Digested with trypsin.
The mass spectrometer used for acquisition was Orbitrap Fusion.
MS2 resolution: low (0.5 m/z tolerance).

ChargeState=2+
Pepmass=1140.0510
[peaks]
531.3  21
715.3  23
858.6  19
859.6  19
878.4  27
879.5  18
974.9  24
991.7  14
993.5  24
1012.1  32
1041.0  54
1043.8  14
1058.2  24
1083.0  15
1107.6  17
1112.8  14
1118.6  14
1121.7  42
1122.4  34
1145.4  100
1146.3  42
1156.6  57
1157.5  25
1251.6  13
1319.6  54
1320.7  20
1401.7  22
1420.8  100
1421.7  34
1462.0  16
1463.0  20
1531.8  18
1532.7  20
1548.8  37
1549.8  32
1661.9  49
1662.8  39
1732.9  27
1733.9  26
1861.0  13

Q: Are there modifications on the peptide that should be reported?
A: Nope.

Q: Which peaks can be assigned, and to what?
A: 531.3: y5, 715.3: y7, 878.4: y8, 993.5: y9, 1156.6: y10, 1319.6: y11, 1420.8: y12, 1548.8: y13, 1661.9: y14, 1732.9: y15, 1861.0: y16, 974.9: y17(2+), 1401.7: b12, 1531.8: y13-NH3, 879.5: y8 iso1, 1157.5: y10 iso1, 1320.7: y11 iso1, 1421.7: y12 iso1, 1532.7: y13-NH3 iso1, 1549.8: y13 iso1, 1662.8: y14 iso1, 1733.9: y15 iso1

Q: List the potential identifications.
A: FPSSQALQTYYDYAIGDIAR
Match probability: 99%

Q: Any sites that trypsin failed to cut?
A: No missed cleavages.

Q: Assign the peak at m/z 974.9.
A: Assignment for m/z 974.9: y17(2+), i.e. the last 17 residues (SQALQTYYDYAIGDIAR), charge 2+.

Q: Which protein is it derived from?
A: Stress-response A/B barrel domain-containing protein (KP509_23G031100, A0A8T2RYE6), residues 109 to 128.

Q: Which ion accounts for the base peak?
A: m/z 1420.8 is identified as y12, representing the last 12 residues (TYYDYAIGDIAR), charge 1+.